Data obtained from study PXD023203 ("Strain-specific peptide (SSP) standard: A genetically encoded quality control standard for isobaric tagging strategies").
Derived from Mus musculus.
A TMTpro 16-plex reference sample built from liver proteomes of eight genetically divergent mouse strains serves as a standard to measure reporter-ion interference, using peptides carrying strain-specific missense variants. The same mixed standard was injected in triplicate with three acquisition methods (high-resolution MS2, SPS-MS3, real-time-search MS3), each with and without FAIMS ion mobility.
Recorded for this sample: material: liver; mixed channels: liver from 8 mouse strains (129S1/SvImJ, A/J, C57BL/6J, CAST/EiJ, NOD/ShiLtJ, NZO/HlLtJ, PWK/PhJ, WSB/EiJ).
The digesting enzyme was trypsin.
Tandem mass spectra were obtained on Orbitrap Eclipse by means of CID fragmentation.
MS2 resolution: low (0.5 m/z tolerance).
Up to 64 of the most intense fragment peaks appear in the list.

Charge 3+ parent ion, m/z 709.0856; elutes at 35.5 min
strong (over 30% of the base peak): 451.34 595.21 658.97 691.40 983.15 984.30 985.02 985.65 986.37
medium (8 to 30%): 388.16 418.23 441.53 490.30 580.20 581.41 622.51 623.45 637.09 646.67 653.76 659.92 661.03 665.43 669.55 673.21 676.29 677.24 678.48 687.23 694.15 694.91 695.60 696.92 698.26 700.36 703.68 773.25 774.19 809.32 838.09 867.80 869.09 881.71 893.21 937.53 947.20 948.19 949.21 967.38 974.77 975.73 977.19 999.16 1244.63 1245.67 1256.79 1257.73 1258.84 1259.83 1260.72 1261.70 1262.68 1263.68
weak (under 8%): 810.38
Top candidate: [+304.2071]-SGK[+304.2071]PPLQNN[+0.9840]EK[+304.2071] - 55%; [+304.2071]-SGK[+304.2071]PPLQN[+0.9840]NEK[+304.2071] - 45%
Localization is not certain.
Protein match: ATP-binding cassette sub-family D member 3 (Abcd3, P55096)
Taxon: Mus musculus
Fragment annotation for the leading candidate: 451.34: y1 +K[+304.2071]; 580.20: y2 +E; 809.32: y4 +NN[+0.9840]; 937.53: y5 +Q; 1244.63: y8 +PPL; 867.80: y10 2+ +GK[+304.2071]; 595.21: b6 2+; 658.97: b7 2+ +Q; 773.25: b9 2+ +NN[+0.9840]; 838.09: b10 2+ +E; 677.24: y3-H2O; 810.38: y4 isotope; 1245.67: y8 isotope